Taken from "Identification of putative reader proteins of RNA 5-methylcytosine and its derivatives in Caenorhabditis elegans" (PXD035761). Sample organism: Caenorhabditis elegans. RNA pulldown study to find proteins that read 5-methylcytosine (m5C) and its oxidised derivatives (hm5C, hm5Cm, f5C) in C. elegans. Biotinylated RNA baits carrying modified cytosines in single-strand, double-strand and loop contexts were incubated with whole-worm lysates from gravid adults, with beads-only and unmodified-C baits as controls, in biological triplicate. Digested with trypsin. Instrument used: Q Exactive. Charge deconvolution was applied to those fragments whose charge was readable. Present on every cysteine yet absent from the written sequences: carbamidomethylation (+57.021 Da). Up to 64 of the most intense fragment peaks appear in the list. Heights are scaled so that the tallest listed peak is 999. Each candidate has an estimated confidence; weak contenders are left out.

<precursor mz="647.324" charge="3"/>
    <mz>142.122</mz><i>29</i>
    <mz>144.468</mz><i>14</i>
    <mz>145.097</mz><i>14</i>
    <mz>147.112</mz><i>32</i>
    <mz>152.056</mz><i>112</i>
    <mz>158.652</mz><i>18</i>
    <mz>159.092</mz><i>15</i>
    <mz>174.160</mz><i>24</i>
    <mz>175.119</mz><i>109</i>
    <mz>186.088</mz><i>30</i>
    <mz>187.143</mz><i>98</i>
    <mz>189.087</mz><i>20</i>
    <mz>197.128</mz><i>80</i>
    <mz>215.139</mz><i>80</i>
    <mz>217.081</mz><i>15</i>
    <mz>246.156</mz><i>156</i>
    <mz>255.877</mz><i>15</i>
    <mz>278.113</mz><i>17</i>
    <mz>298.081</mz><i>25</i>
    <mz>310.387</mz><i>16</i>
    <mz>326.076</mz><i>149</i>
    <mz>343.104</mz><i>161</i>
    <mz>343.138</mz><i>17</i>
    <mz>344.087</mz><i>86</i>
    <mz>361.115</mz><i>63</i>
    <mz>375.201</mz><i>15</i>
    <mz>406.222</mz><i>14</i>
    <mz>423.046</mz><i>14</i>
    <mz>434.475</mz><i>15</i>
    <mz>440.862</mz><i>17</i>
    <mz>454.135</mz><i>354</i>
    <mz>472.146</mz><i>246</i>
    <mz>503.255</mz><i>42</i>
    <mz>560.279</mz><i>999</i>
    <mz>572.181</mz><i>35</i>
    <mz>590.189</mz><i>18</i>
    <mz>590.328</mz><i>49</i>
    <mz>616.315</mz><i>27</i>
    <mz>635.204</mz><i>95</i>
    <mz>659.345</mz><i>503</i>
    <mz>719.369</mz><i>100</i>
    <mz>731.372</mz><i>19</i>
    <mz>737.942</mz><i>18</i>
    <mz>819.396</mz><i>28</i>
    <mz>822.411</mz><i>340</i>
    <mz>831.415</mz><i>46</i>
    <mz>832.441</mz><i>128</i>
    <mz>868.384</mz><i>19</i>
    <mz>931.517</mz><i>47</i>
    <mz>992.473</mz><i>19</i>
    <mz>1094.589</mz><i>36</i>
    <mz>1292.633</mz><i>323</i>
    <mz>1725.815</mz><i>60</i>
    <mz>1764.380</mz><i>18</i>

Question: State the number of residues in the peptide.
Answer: 16 residues.

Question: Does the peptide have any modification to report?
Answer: Yes, modified as follows: oxidation on M6.

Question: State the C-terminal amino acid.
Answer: Arginine (R)

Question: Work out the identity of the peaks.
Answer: 175.12 [y1+ +R], 590.33 [y5+], 719.37 [y6+ +E], 832.44 [y7+ +I], 931.52 [y8+ +V], 1094.59 [y9+ +Y], 616.32 [y10++ +H], 1725.82 [y14+], 215.14 [b2+ +LT], 819.40 [y13-NH3++], 197.13 [b2-H2O+], 187.14 [a2+]

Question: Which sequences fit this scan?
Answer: LTAEFM[Oxidation]HYVIESQSLR
Confidence in the match: 99%
Alternatives: none in contention

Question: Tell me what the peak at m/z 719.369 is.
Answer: The peak at m/z 719.369 is assigned to y6+, which represents the last 6 residues (ESQSLR), charge 1+.

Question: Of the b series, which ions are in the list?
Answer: b2.

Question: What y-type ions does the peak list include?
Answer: y1, y5, y6, y7, y8, y9, y10 and y14.